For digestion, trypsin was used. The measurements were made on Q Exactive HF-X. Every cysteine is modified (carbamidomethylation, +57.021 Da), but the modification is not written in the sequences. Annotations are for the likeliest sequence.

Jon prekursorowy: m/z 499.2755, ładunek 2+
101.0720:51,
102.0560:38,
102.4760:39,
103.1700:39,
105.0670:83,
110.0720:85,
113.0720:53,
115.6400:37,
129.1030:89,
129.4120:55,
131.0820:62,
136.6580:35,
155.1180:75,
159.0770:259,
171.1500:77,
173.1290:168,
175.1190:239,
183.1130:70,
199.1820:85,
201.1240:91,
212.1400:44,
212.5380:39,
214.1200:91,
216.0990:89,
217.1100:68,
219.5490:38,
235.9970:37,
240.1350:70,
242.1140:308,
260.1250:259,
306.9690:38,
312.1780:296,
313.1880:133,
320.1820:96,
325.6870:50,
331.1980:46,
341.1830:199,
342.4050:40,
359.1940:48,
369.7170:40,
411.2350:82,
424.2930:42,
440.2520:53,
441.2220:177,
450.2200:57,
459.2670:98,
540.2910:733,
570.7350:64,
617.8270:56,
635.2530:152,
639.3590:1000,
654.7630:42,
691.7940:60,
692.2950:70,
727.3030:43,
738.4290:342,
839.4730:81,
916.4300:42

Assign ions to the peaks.
102.0560 [imm E], 110.0720 [imm H], 131.0820 [a_2], 159.0770 [b_2], 173.1290 [int TV-CO], 175.1190 [y_1], 183.1130 [int TV-H2O], 201.1240 [int TV], 242.1140 [b_3-H2O], 260.1250 [b_3], 312.1780 [y_2], 320.1820 [y_5 2+], 331.1980 [a_4], 341.1830 [b_4-H2O], 359.1940 [b_4], 369.7170 [y_6 2+], 411.2350 [y_7-H2O 2+], 440.2520 [b_5-H2O], 441.2220 [y_3], 540.2910 [y_4], 639.3590 [y_5], 738.4290 [y_6], 839.4730 [y_7]

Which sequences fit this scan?
TGTVVVEHR
Estimated probability: 99%